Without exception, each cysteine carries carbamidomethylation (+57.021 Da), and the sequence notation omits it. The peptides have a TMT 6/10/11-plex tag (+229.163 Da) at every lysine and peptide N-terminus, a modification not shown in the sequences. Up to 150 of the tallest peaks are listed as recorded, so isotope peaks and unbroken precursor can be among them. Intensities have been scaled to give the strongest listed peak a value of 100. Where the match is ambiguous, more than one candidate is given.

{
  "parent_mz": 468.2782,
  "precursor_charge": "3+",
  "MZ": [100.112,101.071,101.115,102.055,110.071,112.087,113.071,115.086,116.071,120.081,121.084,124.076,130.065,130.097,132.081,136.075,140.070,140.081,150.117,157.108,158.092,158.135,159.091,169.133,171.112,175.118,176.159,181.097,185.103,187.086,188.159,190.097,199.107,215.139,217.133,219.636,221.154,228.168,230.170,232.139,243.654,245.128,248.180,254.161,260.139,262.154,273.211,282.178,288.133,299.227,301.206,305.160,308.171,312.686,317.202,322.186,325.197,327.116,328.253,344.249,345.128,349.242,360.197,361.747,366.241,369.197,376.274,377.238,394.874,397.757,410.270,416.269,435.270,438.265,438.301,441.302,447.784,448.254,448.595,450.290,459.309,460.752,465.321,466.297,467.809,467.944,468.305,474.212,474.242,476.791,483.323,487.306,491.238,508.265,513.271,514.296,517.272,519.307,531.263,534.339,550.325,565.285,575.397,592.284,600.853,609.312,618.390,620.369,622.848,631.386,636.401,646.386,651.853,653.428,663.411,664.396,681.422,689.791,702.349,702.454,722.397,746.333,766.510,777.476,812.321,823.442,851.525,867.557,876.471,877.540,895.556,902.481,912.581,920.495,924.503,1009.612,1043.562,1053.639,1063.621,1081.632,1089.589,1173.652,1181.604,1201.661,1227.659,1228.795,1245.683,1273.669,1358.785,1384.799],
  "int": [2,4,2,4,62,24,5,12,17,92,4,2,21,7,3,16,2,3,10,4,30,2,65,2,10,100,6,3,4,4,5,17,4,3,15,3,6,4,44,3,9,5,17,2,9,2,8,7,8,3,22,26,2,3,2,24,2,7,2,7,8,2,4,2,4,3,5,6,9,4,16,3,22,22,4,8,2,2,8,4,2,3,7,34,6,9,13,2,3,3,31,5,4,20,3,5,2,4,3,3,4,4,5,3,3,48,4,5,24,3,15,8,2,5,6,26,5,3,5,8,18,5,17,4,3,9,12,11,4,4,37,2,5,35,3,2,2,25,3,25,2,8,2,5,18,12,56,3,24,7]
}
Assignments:
mz,ion
175.118,y1
120.081,imm. F
159.091,imm. W
609.312,y4
230.170,tag ion
895.556,b6
920.495,y7
466.297,b2-NH3
483.323,b2
158.092,y1-NH3
664.396,b4-NH3
305.160,y4++
1081.632,b7
1053.639,a7
322.186,y2
112.087,imm. R-NH3
508.265,y3
722.397,y5
867.557,a6
171.112,PT-CO internal
823.442,y6
260.139,TW-CO internal
288.133,TW internal
282.178,b3-NH3++
663.411,b4-H2O
681.422,b4
653.428,a4
121.084,imm. F M+1
777.476,b5-NH3
491.238,y3-NH3
199.107,PT internal
877.540,b6-H2O
157.108,y1-H2O
397.757,b5++
460.752,y7++
1063.621,b7-H2O
215.139,TI internal
181.097,PT-H2O internal
592.284,y4-NH3
299.227,a1
902.481,y7-H2O
254.161,RP internal
First choice: PRPTITWFR - high, 99%
Modified residues: only the fixed ones | Mass error: +3.1 ppm | Intensity explained: 50% | Bonds covered: 7 of 8 | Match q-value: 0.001 | Observed mass: 1401.813 Da | Residues whose order the peaks leave open: P1-R2

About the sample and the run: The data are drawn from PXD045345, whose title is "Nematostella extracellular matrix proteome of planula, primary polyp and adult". The sample derives from Nematostella vectensis. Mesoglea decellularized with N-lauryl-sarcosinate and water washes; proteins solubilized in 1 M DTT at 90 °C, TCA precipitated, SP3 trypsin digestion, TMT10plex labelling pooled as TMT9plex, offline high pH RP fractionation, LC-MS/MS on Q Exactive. Sample details: material: decellularized mesoglea (extracellular matrix). The protein sample was treated with trypsin for digestion. Acquisition was done on Q Exactive.